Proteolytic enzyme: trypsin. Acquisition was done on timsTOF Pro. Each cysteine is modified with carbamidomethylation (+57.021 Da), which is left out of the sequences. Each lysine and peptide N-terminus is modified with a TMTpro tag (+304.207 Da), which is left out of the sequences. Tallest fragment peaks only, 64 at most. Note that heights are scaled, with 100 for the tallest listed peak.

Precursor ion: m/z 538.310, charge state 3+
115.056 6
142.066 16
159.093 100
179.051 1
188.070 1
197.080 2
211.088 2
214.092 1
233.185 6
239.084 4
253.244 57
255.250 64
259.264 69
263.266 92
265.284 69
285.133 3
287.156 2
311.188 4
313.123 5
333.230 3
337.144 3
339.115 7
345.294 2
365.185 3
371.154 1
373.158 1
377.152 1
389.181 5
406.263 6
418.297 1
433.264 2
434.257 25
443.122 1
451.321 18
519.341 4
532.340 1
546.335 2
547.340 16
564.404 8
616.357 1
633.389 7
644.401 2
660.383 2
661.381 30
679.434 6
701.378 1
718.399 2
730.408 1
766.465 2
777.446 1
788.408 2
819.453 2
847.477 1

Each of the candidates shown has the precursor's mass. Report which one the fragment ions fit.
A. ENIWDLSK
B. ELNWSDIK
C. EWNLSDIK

Which one? B, ELNWSDIK. In terms of matched b and y ions, the counts are 5 for A, 8 for B and 6 for C.

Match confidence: high
Explained peaks: [(159.09, "W immonium"), (406.26, "a1"), (434.26, "b1"), (451.32, "y1"), (519.34, "a2"), (547.34, "b2"), (564.40, "y2"), (633.39, "a3"), (661.38, "b3"), (679.43, "y3"), (766.47, "y4"), (847.48, "b4")]